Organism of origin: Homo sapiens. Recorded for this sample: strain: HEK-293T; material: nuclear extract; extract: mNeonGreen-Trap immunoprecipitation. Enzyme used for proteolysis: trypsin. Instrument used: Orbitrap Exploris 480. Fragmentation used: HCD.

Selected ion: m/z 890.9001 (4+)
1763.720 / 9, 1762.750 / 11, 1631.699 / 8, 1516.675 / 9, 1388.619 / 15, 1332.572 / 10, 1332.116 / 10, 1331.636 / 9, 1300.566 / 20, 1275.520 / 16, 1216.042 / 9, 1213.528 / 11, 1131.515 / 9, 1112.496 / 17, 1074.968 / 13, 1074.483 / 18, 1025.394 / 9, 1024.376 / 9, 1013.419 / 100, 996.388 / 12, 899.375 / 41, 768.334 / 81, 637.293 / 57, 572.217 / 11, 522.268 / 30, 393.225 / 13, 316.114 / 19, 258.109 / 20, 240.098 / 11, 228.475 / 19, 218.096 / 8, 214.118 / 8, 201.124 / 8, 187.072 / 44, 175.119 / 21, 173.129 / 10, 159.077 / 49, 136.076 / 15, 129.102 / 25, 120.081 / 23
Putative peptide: DAEQESQMRAEIQDMKQELSTVNMMDEFAR
Confidence: almost certain, 99%
Chemical formula: C144H234N42O55S4; Monoisotopic mass: 3559.5688 Da; Mass error: +0.7 ppm; Intensity explained: 79%; Backbone bonds with an ion: 17 of 29; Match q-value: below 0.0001; From protein: Guided entry of tail-anchored proteins factor 1 (GET1, O00258)
Identified fragments:
120.08: imm(F)
159.08: a2
173.13: int. LS-CO
175.12: y1
187.07: b2
201.12: int. LS
214.12: int. VN
240.10: int. EQ-H2O
258.11: int. EQ
316.11: b3
393.23: y3
522.27: y4
637.29: y5
768.33: y6
899.38: y7
996.39: y8-NH3
1013.42: y8
1112.50: y9
1213.53: y10
1216.04: b21-H2O^2
1275.52: b11
1300.57: y11
1388.62: b12
1516.68: b13
1631.70: b14
1762.75: b15